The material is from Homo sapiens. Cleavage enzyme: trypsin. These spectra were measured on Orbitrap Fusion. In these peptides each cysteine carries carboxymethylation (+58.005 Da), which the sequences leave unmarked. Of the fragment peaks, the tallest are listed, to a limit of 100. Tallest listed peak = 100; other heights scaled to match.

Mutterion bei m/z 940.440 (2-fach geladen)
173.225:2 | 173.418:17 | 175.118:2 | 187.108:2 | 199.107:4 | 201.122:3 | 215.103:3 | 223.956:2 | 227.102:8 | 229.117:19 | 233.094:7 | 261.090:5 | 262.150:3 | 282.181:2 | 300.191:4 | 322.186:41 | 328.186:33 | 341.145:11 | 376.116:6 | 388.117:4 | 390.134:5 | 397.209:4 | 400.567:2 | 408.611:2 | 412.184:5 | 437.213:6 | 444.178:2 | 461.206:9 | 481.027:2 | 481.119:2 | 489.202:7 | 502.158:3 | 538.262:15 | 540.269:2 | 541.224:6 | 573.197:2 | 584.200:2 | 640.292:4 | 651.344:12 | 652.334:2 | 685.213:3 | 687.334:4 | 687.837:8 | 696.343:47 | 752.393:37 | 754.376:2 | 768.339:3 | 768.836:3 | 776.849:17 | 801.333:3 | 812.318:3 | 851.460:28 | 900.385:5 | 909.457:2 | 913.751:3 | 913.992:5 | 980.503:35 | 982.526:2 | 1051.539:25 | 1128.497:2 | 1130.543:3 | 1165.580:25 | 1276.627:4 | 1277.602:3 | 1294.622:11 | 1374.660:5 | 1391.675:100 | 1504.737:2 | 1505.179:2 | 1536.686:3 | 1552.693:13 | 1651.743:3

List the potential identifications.
IDVCPENAEVTLTDFR, 99%

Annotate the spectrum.
175.118 y1 | 187.108 internal-DV-CO | 199.107 internal-PE-CO | 201.122 a2 | 215.103 internal-DV | 227.102 internal-PE | 229.117 b2 | 233.094 internal-VC-CO | 261.090 internal-VC | 300.191 a3 | 322.186 y2 | 328.186 b3 | 341.145 internal-PEN | 376.116 internal-DVC | 388.117 internal-CPE | 412.184 internal-PENA | 437.213 y3 | 461.206 a4 | 489.202 b4 | 502.158 internal-CPEN | 538.262 y4 | 541.224 internal-PENAE | 640.292 internal-PENAEV | 651.344 y5 | 687.334 y12-H2O++ | 696.343 y12++ | 752.393 y6 | 768.339 y13-NH3++ | 768.836 y13-NH3++ 13C | 776.849 y13++ | 812.318 b7-NH3 | 851.460 y7 | 980.503 y8 | 1051.539 y9 | 1165.580 y10 | 1277.602 y11-NH3 | 1294.622 y11 | 1374.660 y12-NH3 | 1391.675 y12 | 1552.693 y13 | 1651.743 y14

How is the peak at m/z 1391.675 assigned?
The signal at m/z 1391.675 is annotated y12: the last 12 residues (PENAEVTLTDFR), charge 1+.

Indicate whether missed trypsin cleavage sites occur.
Missed sites: 0.